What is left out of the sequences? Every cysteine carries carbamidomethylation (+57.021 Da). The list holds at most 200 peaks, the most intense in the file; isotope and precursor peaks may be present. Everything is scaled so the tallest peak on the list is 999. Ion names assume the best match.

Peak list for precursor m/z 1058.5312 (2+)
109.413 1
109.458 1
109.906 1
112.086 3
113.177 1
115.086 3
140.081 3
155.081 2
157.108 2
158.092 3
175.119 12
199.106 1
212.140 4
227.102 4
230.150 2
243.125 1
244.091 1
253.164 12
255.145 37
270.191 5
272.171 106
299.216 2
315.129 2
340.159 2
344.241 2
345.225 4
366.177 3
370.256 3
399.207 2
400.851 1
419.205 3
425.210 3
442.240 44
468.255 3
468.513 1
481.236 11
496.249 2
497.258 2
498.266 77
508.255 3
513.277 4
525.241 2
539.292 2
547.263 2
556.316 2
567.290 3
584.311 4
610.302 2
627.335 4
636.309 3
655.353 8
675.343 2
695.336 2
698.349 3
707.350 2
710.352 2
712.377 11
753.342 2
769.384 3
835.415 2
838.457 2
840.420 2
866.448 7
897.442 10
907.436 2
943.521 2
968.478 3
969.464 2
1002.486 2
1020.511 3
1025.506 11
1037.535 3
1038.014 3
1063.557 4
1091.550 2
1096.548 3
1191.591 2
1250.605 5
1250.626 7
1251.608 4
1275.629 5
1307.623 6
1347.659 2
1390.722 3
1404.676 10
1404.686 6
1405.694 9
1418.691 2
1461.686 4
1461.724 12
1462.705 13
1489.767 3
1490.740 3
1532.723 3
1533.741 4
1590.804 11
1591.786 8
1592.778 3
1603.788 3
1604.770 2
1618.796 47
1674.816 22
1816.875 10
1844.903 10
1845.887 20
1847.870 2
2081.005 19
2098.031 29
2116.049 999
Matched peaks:
175.119,y1 +R
272.171,y2 +P
498.266,y4 +PE
698.349,y6 +AE
769.384,y7 +A
840.420,y8 +A
897.442,y9 +G
968.478,y10 +A
1025.506,y11 +G
1096.548,y12 +A
1250.605,y14 +PG
1307.623,y15 +G
1404.676,y16 +P
1461.724,y17 +G
1532.723,y18 +A
1603.788,y19 +A
1674.816,y20 +A
270.191,b2 +LR
442.240,b4 +GD
513.277,b5 +A
584.311,b6 +A
655.353,b7 +A
712.377,b8 +G
866.448,b10 +PG
1020.511,b12 +PG
1091.550,b13 +A
610.302,b15²⁺ +GA
1347.659,b17 +GA
1418.691,b18 +A
1489.767,b19 +A
1618.796,b20 +E
1844.903,b22 +PE
157.108,y1-H2O
158.092,y1-NH3
255.145,y2-NH3
481.236,y4-NH3
253.164,b2-NH3
425.210,b4-NH3
496.249,b5-NH3
567.290,b6-NH3
695.336,b8-NH3
299.216,a3
556.316,a6
838.457,a10
1063.557,a13
1390.722,a18
1590.804,a20
2116.049,precursor
244.091,internal GDA
315.129,internal GDAA
112.086,immonium R-NH3
1251.608,y14+i
Interpretation: LRGDAAAGPGPGAGAGAAAEPEPR, 0.90
Mods: none
Elemental formula: C88H142N30O31
Matched intensity: 87%

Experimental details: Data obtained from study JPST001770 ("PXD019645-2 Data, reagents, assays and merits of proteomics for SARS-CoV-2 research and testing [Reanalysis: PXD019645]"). The enzyme used for digestion was trypsin. Recorded on Orbitrap Fusion Lumos.